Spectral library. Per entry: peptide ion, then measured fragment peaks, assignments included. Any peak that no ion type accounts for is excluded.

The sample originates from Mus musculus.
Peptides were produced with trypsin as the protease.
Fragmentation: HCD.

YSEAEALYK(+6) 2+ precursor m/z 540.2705
102.056/59 imm(E),135.122/81 y1-18,136.076/999 imm(Y),136.106/43 y1-17,153.133/115 y1,189.087/11 internal SE-28
201.087/101 internal EA,217.082/19 internal SE,223.108/190 a2,233.092/62 b2-18,251.102/48 b2,272.124/98 internal AEA
288.120/15 internal SEA,314.172/12 internal EAL,316.196/135 y2,417.160/13 internal SEAE,429.279/40 y3,500.317/94 y4
629.361/22 y5,700.396/48 y6,829.440/41 y7,916.466/57 y8
Conf.: 99%

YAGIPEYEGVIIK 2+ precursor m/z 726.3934
101.072/26 internal AG-28,102.056/45 imm(E),129.066/15 internal AG,129.103/106 y1-18,130.087/129 y1-17,136.076/426 imm(Y)
147.113/186 y1,159.076/15 internal EG-28,183.150/77 internal IP-28,185.165/218 internal VI-28,187.071/23 internal EG,199.108/78 internal PE-28
207.113/393 a2,211.145/42 internal IP,213.160/77 internal VI,227.103/198 internal PE,235.108/608 b2,242.150/44 internal AGI
260.197/85 y2,270.181/41 internal GVI,286.140/52 internal EGV,292.130/999 b3,293.115/27 internal EY,350.135/25 internal YEG
373.283/92 y3,390.167/130 internal PEY,399.225/17 internal EGVI,449.203/54 internal YEGV,519.209/108 internal PEYE,524.291/59 y9^2
529.371/79 y5,576.231/131 internal PEYEG,658.415/42 y6,675.299/269 internal PEYEGV,821.476/100 y7,950.524/30 y8
1047.573/282 y9
Conf.: 99%

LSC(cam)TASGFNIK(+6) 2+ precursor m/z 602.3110
86.097/999 imm(L/I),120.081/260 imm(F),133.044/270 imm(C(cam)),135.123/170 y1-18,136.107/50 y1-17,153.134/225 y1
173.129/190 a2,201.124/146 b2,248.071/40 internal SC(cam),262.119/30 internal FN,266.217/34 y2,343.145/64 b3-18
363.235/41 y3-17,380.262/117 y3,406.170/34 internal SGFN,584.352/71 y5,671.381/230 y6,742.416/211 y7
843.460/123 y8,1090.517/35 y10
Conf.: 99%